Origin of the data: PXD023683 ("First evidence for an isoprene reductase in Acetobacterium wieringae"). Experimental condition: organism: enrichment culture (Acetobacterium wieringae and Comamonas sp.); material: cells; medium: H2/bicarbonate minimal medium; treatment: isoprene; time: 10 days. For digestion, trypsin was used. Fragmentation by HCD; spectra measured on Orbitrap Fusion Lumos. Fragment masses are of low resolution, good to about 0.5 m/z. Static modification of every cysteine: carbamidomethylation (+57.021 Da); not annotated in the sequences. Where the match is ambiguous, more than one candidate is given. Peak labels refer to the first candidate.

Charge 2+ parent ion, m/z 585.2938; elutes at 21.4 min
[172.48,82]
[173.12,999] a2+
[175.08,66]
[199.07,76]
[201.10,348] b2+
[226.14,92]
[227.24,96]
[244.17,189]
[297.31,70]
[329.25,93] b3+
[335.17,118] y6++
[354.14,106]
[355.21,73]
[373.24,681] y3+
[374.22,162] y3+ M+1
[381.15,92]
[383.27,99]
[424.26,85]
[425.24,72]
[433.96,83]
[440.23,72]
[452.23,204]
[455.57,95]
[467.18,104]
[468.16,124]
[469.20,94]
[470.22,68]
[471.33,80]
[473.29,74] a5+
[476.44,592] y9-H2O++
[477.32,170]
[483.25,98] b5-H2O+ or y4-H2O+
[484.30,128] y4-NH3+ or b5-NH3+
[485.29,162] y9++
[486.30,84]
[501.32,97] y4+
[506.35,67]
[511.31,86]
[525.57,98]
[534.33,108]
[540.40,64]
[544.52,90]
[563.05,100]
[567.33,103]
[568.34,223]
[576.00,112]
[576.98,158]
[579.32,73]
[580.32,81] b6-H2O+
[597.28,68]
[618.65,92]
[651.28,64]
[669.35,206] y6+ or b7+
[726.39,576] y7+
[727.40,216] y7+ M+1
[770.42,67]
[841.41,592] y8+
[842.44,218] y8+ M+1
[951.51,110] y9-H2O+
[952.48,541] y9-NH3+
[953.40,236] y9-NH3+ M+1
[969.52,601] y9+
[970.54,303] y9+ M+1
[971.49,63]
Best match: TVQN(+0.98)GPAQPEK
Assignment confidence: 0.95
Chemical formula: C49H80N14O19
Theoretical neutral mass: 1168.5724 Da
Bonds covered: 6 of 10
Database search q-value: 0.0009